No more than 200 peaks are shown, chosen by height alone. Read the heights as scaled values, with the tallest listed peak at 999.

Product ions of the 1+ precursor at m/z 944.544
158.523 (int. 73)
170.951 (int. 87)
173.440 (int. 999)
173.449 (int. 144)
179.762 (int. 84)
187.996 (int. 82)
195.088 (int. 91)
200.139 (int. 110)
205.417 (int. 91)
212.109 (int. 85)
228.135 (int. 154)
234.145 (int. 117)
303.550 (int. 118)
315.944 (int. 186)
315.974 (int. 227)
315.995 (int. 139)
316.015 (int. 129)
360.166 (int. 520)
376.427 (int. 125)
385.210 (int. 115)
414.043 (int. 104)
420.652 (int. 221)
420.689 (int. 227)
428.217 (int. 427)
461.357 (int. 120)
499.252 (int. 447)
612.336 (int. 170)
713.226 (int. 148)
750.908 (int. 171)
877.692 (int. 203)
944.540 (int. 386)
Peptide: NIAEALVSK, probability 99%
Modifications: none; Explained intensity: 31%; From protein: Staphylococcal nuclease domain-containing protein 1 (SND1, Q7KZF4); Residues: 449-457; Precursor neutral mass: 943.537 Da; Order not fixed by the main ion series: N1-I2, A3-E4, S8-K9
Peak labels:
- 234.145: y2
- 228.135: b2
- 428.217: b4
- 499.252: b5
- 612.336: b6
- 200.139: a2
- 944.540: precursor
- 385.210: int. IAEA

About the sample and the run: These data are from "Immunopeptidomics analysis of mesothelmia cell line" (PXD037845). The origin of the sample is Homo sapiens. Peptides analyzed as is, no protease digest. MS used: Orbitrap Fusion.